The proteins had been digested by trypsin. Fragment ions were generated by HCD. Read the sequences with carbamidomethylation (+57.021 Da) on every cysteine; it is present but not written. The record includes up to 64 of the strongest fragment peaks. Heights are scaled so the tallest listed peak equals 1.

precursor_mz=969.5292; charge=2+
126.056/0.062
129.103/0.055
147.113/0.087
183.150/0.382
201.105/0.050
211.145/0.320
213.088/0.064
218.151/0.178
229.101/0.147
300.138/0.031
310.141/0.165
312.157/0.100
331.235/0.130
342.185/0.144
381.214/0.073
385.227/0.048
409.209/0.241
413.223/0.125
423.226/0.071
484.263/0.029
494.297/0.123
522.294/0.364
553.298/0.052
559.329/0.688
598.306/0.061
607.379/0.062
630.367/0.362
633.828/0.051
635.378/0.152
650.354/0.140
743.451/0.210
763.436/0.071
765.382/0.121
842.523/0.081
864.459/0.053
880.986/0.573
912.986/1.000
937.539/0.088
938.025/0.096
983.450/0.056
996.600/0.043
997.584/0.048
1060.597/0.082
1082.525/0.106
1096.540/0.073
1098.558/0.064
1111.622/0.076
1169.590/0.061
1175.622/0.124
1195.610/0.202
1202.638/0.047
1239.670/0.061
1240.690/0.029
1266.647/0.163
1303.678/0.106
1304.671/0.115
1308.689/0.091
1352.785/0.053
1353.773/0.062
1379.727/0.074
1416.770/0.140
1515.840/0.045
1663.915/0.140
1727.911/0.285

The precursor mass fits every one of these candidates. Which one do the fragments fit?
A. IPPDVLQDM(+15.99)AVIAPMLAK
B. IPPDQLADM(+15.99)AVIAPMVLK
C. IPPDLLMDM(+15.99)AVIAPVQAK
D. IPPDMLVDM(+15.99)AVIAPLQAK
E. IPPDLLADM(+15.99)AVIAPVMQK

A; IPPDVLQDM(+15.99)AVIAPMLAK.

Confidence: 99%
Annotated peaks: {"147.11": "y1", "218.15": "y2", "331.24": "y3", "559.33": "y5", "630.37": "y6", "743.45": "y7", "842.52": "y8", "1060.60": "y10", "1175.62": "y11", "1303.68": "y12", "1416.77": "y13", "1515.84": "y14", "1727.91": "y16", "864.46": "y16++", "912.99": "y17++", "211.15": "b2", "423.23": "b4", "522.29": "b5", "635.38": "b6", "763.44": "b7", "1096.54": "b10", "1195.61": "b11", "1308.69": "b12", "1379.73": "b13", "129.10": "y1-H2O", "996.60": "y10-CH4SO", "1111.62": "y11-CH4SO", "1663.92": "y16-CH4SO", "880.99": "y17-CH4SO++", "183.15": "a2", "494.30": "a5", "201.11": "internal PM-CO", "213.09": "internal PD", "229.10": "internal PM", "300.14": "internal APM", "310.14": "internal PPD", "312.16": "internal PDV", "342.19": "internal PML", "409.21": "internal PPDV", "413.22": "internal IAPM", "553.30": "internal PDVLQ", "650.35": "internal PPDVLQ", "1304.67": "y12 13C"}